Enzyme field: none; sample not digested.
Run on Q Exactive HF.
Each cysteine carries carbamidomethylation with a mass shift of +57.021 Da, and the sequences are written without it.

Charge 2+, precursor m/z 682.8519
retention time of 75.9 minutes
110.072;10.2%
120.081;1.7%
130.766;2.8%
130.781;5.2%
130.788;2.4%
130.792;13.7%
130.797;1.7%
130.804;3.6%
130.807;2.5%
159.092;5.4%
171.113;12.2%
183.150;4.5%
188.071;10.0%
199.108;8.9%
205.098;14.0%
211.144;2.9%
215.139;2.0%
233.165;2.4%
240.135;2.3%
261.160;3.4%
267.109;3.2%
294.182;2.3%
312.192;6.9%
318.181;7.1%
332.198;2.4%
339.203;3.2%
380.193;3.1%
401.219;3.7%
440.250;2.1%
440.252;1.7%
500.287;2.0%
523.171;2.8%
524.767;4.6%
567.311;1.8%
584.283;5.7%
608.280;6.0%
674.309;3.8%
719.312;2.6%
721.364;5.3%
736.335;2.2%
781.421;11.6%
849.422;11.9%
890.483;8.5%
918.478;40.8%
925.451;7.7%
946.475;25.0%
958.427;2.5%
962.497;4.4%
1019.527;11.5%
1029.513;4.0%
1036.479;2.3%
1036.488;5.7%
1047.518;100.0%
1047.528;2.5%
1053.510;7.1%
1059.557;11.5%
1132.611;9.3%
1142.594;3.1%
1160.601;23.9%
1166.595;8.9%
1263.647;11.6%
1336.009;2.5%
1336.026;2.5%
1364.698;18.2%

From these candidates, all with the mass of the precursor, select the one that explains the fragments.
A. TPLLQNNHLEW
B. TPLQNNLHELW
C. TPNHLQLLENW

(B)
How many b and y ions does each candidate match? 10 for A, 14 for B and 5 for C.

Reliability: high
Peaks accounted for: 1047.518: b9 | 918.478: b8 | 1160.601: b10 | 1364.698: prec | 205.098: y1 | 171.113: a2 | 781.421: b7 | 1263.647: y10 | 1019.527: a9 | 110.072: Imm-H | 1132.611: a10 | 199.108: b2 | 1166.595: y9 | 890.483: a8 | 925.451: y7 | 318.181: y2 | 1053.510: y8 | 312.192: b3 | 1036.488: y8-NH3 | 584.283: y4 | 159.092: Imm-W | 183.150: internal PL-CO | 1029.513: b9-H2O | 267.109: internal HE | 339.203: internal PLQ | 380.193: internal LHE | 1142.594: b10-H2O | 211.144: internal PL | 294.182: b3-H2O | 440.250: b4